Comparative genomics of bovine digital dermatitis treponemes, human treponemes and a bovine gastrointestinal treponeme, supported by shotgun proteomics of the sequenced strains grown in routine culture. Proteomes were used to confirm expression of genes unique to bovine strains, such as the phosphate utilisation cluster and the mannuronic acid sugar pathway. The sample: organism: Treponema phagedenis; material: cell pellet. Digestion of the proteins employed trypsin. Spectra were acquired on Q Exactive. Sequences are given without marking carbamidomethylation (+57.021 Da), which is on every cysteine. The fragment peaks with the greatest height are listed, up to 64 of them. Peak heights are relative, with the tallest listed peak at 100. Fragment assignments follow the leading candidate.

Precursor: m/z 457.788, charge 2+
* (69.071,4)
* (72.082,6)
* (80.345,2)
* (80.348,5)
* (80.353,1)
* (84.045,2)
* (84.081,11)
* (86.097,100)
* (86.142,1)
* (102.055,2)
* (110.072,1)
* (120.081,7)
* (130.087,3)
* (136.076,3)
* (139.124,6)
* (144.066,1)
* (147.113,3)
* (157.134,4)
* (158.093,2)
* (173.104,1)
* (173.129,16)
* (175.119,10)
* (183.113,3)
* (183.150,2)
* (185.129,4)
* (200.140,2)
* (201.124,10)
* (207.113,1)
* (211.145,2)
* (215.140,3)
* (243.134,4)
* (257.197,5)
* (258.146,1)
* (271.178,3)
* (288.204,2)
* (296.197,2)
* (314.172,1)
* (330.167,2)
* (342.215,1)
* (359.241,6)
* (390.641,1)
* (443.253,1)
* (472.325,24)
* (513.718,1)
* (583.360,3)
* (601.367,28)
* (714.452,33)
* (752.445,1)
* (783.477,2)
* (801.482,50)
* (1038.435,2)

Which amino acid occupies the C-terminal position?
Arginine, i.e. R.

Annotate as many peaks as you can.
84.045 (imm. E-H2O); 86.097 (imm. L/I); 102.055 (imm. E); 157.134 (int. LA-CO); 158.093 (y1-NH3); 173.129 (a2); 175.119 (y1); 183.113 (b2-H2O); 185.129 (int. LA); 201.124 (b2); 215.140 (int. LE-CO); 243.134 (int. LE); 271.178 (y2-NH3); 288.204 (y2); 296.197 (b3-H2O); 314.172 (int. ELA); 330.167 (int. SLE); 342.215 (y3-NH3); 359.241 (y3); 443.253 (b4); 472.325 (y4); 583.360 (y5-H2O); 601.367 (y5); 714.452 (y6); 783.477 (y7-H2O); 801.482 (y7)

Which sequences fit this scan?
ISLELALR (prob. 99%)

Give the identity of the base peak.
The annotation at m/z 86.097 is imm. L/I, which stands for the immonium ion of leucine or isoleucine.

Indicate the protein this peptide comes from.
Methyltransferase domain protein (TPHV1_20091, A0A0B7GSH8, Treponema phagedenis), residues 85 to 92; it is shared, with other genes numbering 1.

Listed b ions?
b2 and b4.